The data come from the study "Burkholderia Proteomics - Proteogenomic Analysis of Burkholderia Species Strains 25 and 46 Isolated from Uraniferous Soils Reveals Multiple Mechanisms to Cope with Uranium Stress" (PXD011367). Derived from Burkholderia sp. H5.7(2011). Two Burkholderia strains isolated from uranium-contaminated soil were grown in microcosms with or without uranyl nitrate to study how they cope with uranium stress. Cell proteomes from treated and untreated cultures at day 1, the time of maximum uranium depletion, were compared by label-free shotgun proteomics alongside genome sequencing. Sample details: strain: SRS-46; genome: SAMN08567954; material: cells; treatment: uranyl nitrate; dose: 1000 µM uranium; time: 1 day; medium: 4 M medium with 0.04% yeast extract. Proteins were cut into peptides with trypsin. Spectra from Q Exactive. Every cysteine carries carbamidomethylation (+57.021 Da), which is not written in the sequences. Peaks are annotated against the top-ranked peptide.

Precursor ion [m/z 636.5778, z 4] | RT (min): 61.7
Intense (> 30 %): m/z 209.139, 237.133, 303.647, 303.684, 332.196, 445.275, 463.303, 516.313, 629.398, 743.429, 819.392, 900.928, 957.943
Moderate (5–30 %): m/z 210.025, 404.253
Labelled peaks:
mz,ion
209.139,a2
237.133,b2
332.196,y3
445.275,y4
463.303,b4
516.313,y5
629.398,y6
743.429,y7
819.392,b15^2+
900.928,b16^2+
957.943,b17^2+
Putative IDs:
1. HVLIQGNTDERGTSEYNLALGQK: high, 90%
PTMs: none
Elemental formula: C108H175N33O38
Error: +1.8 ppm
Cleavages seen: 8 of 22
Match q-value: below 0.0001
Precursor neutral mass: 2542.282 Da
Stretches of unproven order: H1-V2, Q5-E15, G21-K23